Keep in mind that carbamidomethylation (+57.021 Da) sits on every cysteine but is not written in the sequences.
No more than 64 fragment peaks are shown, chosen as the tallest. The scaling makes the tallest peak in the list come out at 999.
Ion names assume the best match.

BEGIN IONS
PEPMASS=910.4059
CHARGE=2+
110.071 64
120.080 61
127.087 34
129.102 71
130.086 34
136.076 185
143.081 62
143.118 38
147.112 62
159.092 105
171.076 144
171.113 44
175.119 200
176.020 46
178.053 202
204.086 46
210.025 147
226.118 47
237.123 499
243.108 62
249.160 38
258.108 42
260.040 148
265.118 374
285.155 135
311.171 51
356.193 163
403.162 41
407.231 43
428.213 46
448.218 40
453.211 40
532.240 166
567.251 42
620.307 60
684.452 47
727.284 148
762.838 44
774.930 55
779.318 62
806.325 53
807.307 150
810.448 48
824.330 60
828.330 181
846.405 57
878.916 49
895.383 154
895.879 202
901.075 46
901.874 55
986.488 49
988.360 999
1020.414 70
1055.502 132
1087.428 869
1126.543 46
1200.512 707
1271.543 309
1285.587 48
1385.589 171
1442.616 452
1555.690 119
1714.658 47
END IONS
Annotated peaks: y1 +R = 175.12 | y5 = 567.25 | y6 +C = 727.28 | y7 +T = 828.33 | y8 +C = 988.36 | y9 +V = 1087.43 | y10 +L = 1200.51 | y11 +A = 1271.54 | y12 +N = 1385.59 | y13 +G = 1442.62 | y14 +L = 1555.69 | b2 +TY = 265.12 | b6 = 620.31 | b5-NH3 = 532.24 | a2 = 237.12 | int(LG-CO) = 143.12 | int(LG) = 171.11 | int(GNA) = 243.11 | int(LGN) = 285.16 | int(LGNA) = 356.19 | int(YLGN) = 448.22 | imm. Y = 136.08
Proposed peptide: TYLGNALVCTCYGGS[+27.9949]R
Match confidence: highly likely, 85%
Other possibilities: something unlisted [less likely, 15%]
Chemical formula: C76H118N22O26S2 | Calculated monoisotopic mass: 1818.8029 Da | Error: -3.1 ppm | Share of listed intensity explained: 66% | Cleavages seen: 11 of 15 | Protein match: Fibronectin (FN1, P02751) | Protein positions: 68-83 | Species: Homo sapiens | Stretches of unproven order: T1-Y2, Y12-S15

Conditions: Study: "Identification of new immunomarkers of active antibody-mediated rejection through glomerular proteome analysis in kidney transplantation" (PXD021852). The sample was taken from Homo sapiens. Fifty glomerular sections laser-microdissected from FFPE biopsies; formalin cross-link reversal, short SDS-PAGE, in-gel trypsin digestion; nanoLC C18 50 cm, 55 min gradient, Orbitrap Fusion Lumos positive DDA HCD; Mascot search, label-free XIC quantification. Recorded for this sample: material: laser-microdissected glomeruli from FFPE kidney allograft biopsy. Peptides were generated by digestion with trypsin. Measurements were performed with Orbitrap Fusion Lumos as the instrument.